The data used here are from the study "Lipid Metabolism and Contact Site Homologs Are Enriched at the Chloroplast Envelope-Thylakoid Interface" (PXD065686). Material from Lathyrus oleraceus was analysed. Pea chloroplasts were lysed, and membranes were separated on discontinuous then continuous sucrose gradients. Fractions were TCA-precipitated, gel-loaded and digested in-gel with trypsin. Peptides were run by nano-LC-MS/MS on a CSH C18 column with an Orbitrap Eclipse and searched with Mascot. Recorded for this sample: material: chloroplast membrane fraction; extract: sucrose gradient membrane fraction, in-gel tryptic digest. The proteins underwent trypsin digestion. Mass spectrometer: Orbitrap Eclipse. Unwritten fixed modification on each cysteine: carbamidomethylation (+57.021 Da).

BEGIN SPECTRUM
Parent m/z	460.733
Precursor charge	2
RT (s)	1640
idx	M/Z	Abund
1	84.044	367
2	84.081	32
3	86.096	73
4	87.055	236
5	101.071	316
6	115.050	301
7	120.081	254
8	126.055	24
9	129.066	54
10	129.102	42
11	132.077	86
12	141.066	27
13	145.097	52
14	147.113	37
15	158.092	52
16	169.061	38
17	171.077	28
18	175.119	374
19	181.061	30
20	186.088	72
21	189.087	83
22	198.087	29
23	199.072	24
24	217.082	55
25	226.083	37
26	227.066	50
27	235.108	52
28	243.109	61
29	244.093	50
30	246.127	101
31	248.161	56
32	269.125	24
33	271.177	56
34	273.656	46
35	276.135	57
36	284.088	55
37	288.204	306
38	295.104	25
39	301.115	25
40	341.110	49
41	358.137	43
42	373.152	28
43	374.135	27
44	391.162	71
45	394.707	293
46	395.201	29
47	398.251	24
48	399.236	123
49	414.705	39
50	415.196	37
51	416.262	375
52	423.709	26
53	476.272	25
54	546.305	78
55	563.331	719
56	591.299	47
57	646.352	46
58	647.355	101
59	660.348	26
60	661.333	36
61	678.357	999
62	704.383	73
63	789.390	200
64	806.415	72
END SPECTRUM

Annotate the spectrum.
175.119 → y1 +R
288.204 → y2 +I
416.262 → y3 +Q
563.331 → y4 +F
678.357 → y5 +D
806.415 → y6 +Q
115.050 → b2 +GG
243.109 → b3 +Q
358.137 → b4 +D
158.092 → y1-17
271.177 → y2-17
398.251 → y3-18
399.236 → y3-17
546.305 → y4-17
273.656 → y4-17^2
660.348 → y5-18
661.333 → y5-17
789.390 → y6-17
394.707 → y6-18^2
395.201 → y6-17^2
423.709 → y7-17^2
226.083 → b3-17
341.110 → b4-17
87.055 → a2
186.088 → int(GQ)
244.093 → int(QD)
276.135 → int(FQ)
301.115 → int(GQD)
391.162 → int(QDF)
84.044 → immonium Q-17
86.096 → immonium L/I
101.071 → immonium Q
120.081 → immonium F

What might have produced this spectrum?
GGQDFQIR
ID confidence: high, 99%

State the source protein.
PDZ domain-containing protein (KIW84_075429, A0A9D4VWN6, Pisum sativum), residues 274 to 281.

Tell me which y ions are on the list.
y1, y2, y3, y4, y5 and y6.

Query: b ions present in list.
b2, b3 and b4.